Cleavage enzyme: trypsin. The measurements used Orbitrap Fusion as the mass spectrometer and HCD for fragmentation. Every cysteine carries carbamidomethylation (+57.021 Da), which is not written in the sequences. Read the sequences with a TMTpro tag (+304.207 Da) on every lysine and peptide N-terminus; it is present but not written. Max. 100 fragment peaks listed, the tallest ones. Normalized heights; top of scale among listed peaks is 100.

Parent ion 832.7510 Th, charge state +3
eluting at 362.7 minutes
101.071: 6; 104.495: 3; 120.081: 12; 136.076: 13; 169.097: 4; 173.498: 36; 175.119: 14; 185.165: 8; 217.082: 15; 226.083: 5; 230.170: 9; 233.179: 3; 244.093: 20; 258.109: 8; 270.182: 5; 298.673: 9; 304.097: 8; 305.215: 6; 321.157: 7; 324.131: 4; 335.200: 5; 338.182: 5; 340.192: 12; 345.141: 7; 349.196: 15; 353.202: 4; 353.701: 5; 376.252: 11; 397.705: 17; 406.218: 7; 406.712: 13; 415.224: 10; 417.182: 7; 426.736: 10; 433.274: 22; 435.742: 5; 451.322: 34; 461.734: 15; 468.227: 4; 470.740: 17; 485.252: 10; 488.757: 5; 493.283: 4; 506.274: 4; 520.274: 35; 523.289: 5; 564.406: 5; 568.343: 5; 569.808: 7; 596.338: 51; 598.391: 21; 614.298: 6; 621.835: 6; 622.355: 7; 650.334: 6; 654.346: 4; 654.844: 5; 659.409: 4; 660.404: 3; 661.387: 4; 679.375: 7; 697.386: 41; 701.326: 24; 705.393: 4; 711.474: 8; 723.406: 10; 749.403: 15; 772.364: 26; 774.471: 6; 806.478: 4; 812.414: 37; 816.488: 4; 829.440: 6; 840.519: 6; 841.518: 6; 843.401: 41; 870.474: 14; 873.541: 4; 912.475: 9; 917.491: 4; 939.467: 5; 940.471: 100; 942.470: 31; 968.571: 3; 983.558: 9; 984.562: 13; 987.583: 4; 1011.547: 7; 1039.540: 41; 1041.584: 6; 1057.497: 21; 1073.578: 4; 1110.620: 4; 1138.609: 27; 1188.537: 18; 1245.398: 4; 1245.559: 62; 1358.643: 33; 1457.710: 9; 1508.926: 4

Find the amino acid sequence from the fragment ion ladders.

With m/z 832.7510 and charge 3+, the precursor has a neutral mass of 2495.231 Da.

y ladder as read from the C-terminus, with water plus a proton (19.018) as the base:
y1 175.119: +156.101 = R
y2 338.182: +163.063 = Y
y3 485.252: +147.070 = F
y4 614.298: +129.046 = E
y5 701.326: +87.028 = S
y6 772.364: +71.038 = A
y7 843.401: +71.037 = A
y8 942.470: +99.069 = V
y9 1057.497: +115.027 = D
y10 1188.537: +131.040 = M
y11 1245.559: +57.022 = G
y12 1358.643: +113.084 = L/I
y13 1457.710: +99.067 = V
From the final y ion to the full peptide (MH+): 1038.53 = a stretch of undetermined residues

b series from the N-terminal end, starting value H+ (1.007):
b1 376.252: +375.245 = A with the terminal +304.21
b2 433.274: +57.022 = G
b3 596.338: +163.064 = Y
b4 697.386: +101.048 = T
b5 812.414: +115.028 = D
b6 940.471: +128.057 = Q
b7 1039.540: +99.069 = V
b8 1138.609: +99.069 = V

Answer: the peptide is AGYTDQVVIGMDVAASEFYR, with calculated mass 2495.233 Da. The ladders do not distinguish L from I.

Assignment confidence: 99%
Interpreted peaks: {"175.119": "y1 +R", "338.182": "y2 +Y", "485.252": "y3 +F", "614.298": "y4 +E", "701.326": "y5 +S", "772.364": "y6 +A", "843.401": "y7 +A", "942.470": "y8 +V", "1057.497": "y9 +D", "1188.537": "y10 +M", "1245.559": "y11 +G", "1358.643": "y12 +I", "1457.710": "y13 +V", "376.252": "b1 +A", "433.274": "b2 +G", "596.338": "b3 +Y", "697.386": "b4 +T", "812.414": "b5 +D", "940.471": "b6 +Q", "1039.540": "b7 +V", "1138.609": "b8 +V", "321.157": "y2-NH3", "468.227": "y3-NH3", "679.375": "b4-H2O", "568.343": "a3", "912.475": "a6", "1011.547": "a7", "1110.620": "a8", "217.082": "int TD", "244.093": "int DQ", "270.182": "int VIG", "304.097": "int GMD", "345.141": "int TDQ", "417.182": "int IGMD", "101.071": "immonium Q", "120.081": "immonium F", "136.076": "immonium Y", "305.215": "whole tag"}
Looks chimeric with: DQLIVNLLK, 2+, precursor 832.54. Ions: y1 451.322, y2 564.406, b3 661.387, b4 774.471, b5 873.541, b6 987.583